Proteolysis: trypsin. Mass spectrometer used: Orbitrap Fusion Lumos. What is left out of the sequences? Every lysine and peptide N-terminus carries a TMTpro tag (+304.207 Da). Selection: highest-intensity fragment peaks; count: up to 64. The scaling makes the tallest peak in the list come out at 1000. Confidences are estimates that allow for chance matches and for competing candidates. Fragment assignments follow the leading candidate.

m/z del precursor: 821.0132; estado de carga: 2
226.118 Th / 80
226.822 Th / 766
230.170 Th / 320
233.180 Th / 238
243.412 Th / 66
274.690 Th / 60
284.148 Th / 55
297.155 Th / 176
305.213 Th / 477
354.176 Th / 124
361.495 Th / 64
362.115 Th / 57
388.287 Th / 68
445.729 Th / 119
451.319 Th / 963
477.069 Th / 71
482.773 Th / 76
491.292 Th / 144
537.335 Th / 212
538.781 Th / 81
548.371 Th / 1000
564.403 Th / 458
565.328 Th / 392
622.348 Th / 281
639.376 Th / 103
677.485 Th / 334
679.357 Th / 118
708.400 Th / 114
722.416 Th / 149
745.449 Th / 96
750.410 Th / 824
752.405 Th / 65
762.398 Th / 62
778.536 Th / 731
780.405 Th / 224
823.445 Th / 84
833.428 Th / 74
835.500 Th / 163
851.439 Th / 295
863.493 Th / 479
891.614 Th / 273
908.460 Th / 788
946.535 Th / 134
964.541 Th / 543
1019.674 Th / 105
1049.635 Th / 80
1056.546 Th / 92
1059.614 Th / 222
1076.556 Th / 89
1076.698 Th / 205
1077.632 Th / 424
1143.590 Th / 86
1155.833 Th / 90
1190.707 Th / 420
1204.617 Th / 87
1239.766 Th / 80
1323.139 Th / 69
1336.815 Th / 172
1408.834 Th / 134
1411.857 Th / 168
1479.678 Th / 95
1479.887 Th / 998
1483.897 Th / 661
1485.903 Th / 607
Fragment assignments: y1 +K (451.32); y2 +L (564.40); y3 +L (677.49); y4 +T (778.54); y5 +I (891.61); y6 +Q (1019.67); y7 +G (1076.70); y8 +Y (1239.77); b2 +PY (565.33); b3 +G (622.35); b4 +Q (750.41); b5 +I (863.49); b6 +T (964.54); b7 +L (1077.63); b8 +L (1190.71); b6-H2O (946.54); b7-H2O (1059.61); a2 (537.34); a4 (722.42); a5 (835.50); a7 (1049.64); cleaved tag (305.21)
Leading candidate: PYGQITLLK - 99%
Mods: only the fixed ones
Mass error: -2.4 ppm
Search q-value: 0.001
Protein's organism: Bdellovibrio bacteriovorus
Observed mass: 1640.012 Da
Order taken from the database: none